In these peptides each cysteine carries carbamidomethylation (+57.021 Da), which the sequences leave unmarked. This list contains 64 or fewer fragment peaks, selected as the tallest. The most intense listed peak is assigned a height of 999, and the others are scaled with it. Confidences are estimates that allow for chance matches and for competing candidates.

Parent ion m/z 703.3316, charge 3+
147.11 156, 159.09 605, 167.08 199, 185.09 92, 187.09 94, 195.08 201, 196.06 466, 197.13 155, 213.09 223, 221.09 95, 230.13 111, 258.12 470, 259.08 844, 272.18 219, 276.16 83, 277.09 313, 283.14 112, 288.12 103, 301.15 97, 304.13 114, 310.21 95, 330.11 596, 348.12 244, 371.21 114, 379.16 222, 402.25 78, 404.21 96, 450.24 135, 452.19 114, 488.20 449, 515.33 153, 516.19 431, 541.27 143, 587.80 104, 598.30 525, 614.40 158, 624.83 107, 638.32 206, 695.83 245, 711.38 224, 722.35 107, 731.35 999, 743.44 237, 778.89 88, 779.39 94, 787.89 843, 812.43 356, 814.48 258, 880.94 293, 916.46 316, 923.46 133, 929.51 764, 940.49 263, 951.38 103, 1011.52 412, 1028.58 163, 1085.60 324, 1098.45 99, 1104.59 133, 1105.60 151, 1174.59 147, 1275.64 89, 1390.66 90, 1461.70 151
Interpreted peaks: 147.11 y1 +K; 276.16 y2 +E; 404.21 y3 +Q; 541.27 y4 +H; 598.30 y5 +G; 711.38 y6 +I; 812.43 y7 +T; 940.49 y8 +Q; 1011.52 y9 +A; 1174.59 y10 +Y; 587.80 y10(2+); 1275.64 y11 +T; 638.32 y11(2+); 1390.66 y12 +D; 695.83 y12(2+); 1461.70 y13 +A; 731.35 y13(2+); 787.89 y14(2+) +I; 880.94 y15(2+) +W; 916.46 y16(2+) +A; 277.09 b2 +EM[+15.9949]; 348.12 b3 +A; 923.46 y8-NH3; 722.35 y13-H2O(2+); 778.89 y14-H2O(2+); 213.09 b2-CH4SO; 259.08 b2-H2O; 330.11 b3-H2O; 516.19 b4-H2O; 230.13 int(AW-CO); 258.12 int(AW); 283.14 int(AQT-H2O); 288.12 int(ADT); 301.15 int(AQT); 371.21 int(AWI); 452.19 int(GHQE); 159.09 immonium W; 779.39 y14-H2O(2+)+i
Top candidate: EM[+15.9949]AWIADTYAQTIGHQEK
Assignment confidence: 99%
Molecular formula: C92H138N24O31S | Mass error: +2.3 ppm | Matched intensity: 67% | Bonds covered: 16 of 17 | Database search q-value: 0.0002 | Measured neutral mass: 2106.973 Da | Stretches of unproven order: E1-M2

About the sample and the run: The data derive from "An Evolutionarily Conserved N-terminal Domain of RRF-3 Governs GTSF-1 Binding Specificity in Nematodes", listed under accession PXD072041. The study's record names Caenorhabditis briggsae and Pristionchus pacificus. The peptides result from digestion with trypsin. Instrument: Q Exactive Plus, HCD.